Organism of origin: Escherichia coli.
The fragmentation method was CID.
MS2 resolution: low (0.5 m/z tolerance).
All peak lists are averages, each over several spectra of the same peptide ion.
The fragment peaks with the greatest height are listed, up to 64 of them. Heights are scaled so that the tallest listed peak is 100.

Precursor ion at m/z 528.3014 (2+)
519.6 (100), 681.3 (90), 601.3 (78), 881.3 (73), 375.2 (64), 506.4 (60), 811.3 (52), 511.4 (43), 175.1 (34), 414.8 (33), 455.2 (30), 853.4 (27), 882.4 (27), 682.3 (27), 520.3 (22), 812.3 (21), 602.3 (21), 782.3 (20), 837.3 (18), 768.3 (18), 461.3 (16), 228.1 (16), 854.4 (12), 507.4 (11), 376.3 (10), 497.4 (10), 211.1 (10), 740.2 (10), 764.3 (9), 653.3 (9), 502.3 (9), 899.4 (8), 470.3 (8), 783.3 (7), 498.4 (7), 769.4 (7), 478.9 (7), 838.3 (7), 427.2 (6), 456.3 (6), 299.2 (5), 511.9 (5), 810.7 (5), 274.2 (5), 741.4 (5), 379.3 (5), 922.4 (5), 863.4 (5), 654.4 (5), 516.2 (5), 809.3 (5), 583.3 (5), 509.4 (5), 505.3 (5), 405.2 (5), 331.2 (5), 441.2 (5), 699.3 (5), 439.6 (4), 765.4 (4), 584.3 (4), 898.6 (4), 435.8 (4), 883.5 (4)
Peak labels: 175.1 y1 +R; 274.2 y2 +V; 375.2 y3 +T; 601.3 y5 +PE; 379.3 y6++ +R; 414.8 y7++ +A; 478.9 y8++ +Q; 228.1 b2 +VQ; 299.2 b3 +A; 455.2 b4 +R; 681.3 b6 +PE; 782.3 b7 +T; 881.3 b8 +V; 583.3 y5-H2O; 211.1 b2-NH3; 764.3 b7-H2O; 863.4 b8-H2O; 427.2 a4; 653.3 a6; 853.4 a8; 519.6 prec-H2O++; 376.3 y3 13C; 456.3 b4 13C; 602.3 y5 13C; 682.3 b6 13C; 783.3 b7 13C; 882.4 b8 13C
Proposed peptide: VQARPETVR
Confidence: 0.99
Modifications: none | Calculated mass: 1054.5883 Da | Share of listed intensity explained: 63% | From protein: Phosphoenolpyruvate synthase (ppsA, P23538) | Order not fixed by the main ion series: P5-E6